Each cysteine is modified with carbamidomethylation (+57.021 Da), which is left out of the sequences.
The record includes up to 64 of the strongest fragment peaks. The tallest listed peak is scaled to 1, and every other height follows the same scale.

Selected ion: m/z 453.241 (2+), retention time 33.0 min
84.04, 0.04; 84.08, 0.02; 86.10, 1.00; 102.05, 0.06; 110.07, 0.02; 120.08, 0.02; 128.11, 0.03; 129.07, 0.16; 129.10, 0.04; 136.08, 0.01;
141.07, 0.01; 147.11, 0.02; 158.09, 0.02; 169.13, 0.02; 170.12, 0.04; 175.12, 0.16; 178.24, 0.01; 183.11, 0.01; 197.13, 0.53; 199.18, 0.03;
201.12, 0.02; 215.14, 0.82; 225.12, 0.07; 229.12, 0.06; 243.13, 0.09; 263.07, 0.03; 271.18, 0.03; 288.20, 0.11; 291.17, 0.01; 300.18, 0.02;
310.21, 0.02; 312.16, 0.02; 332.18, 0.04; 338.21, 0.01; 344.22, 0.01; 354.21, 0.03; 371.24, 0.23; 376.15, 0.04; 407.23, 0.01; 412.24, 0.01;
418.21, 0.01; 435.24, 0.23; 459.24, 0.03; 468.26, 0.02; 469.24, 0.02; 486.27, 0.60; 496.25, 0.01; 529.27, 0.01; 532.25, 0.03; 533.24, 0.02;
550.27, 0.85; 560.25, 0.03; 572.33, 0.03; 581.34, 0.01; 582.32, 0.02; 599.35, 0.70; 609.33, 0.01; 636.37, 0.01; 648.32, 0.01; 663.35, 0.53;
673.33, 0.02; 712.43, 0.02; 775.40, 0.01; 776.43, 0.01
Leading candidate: EIIDM(+15.99)LR (confidence 99%)
Chemical formula: C38H68N10O13S
Intensity explained: 81%
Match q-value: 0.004
From protein: 2-amino-3-ketobutyrate coenzyme A ligase (kbl, A0A2G9II59)
Organism: Prevotella intermedia
Residues the ladder does not order: none
Ion assignments:
imm(L/I) 86.10
y4 550.27
a2 215.14
y5-CH4SO 599.35
y4-CH4SO 486.27
y5 663.35
y3-CH4SO 371.24
y3 435.24
y1 175.12
y2 288.20
b2 243.13
b2-H2O 225.12
a1 102.05
internal-ID 229.12
y5++ 332.18
imm(E-H2O) 84.04
internal-IDM(+15.99) 376.15
internal-DM(+15.99) 263.07
y2-NH3 271.18
y4-H2O 532.25
internal-ID-CO 201.12
y6-CH4SO 712.43
y5-CH4SO++ 300.18
y4-NH3 533.24
y1-NH3 158.09
b3-H2O 338.21
y6 776.43
y3-NH3 418.21

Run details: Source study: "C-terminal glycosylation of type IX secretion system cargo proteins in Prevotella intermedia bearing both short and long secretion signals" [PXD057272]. This one is from Prevotella intermedia ATCC 25611 = DSM 20706. Sample conditions: strain: ATCC 25611; medium: brain-heart infusion and tryptic soy broth with hemin, vitamin K and cysteine; time: 24 h growth. The enzyme used for digestion was trypsin. MS instrument: Orbitrap Fusion Lumos.